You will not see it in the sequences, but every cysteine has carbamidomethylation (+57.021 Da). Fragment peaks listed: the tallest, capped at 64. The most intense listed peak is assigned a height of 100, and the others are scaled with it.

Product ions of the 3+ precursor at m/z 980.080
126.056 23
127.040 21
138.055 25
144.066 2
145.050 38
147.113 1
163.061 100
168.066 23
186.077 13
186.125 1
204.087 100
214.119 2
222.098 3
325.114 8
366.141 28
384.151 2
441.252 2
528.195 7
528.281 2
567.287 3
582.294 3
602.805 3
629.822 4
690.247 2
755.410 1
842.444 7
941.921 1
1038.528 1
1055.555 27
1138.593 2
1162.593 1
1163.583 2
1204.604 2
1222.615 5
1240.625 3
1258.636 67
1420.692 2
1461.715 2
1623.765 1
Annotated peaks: 138.06: HexNAc fragment | 144.07: HexNAc fragment | 147.11: y1 | 168.07: HexNAc-2H2O | 186.08: HexNAc-H2O | 186.13: a2 | 204.09: HexNAc | 214.12: b2 | 366.14: HexHexNAc | 441.25: y3 | 528.20: Hex2HexNAc | 528.28: Y0(2+) | 629.82: Y1(2+) | 755.41: y6 | 842.44: y7 | 1055.56: Y0 | 1258.64: Y1 | 1461.72: Y2 | 1623.77: Y3
Sequence: NVSTNVFFK plus an N-glycan near 1882 Da; its composition is open, taking the precursor as the M+1 isotope peak 90%

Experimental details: The sample was obtained from Homo sapiens. Sample details: strain: A375 melanoma cell line; material: cells; extract: streptavidin enrichment of biotinylated proteins. The protease here was trypsin. The instrument in this experiment was Q Exactive; ions were fragmented by HCD.